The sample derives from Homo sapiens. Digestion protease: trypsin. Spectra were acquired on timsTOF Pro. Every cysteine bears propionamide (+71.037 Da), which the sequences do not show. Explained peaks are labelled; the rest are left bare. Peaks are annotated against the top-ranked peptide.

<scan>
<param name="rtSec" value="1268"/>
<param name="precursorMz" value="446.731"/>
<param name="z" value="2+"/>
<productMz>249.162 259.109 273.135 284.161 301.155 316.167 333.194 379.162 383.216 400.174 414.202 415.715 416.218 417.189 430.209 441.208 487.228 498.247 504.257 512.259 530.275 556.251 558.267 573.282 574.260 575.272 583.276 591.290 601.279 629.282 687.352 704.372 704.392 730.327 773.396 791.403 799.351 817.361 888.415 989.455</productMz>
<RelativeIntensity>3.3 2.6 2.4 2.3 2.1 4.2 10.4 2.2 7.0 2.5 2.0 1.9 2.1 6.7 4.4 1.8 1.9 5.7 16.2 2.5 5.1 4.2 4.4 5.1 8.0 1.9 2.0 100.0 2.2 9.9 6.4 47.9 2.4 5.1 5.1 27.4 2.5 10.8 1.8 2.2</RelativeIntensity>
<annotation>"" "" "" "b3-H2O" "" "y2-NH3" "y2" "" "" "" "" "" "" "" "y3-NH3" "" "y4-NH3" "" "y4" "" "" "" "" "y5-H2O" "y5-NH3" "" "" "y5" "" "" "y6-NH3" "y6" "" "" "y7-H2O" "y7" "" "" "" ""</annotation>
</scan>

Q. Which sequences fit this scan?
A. TSISGNWK 0.99
Probable co-eluting peptide: YLATASTMDHAR (3+), giving y3 383.216, y5 629.282, y6 730.327, y7 817.361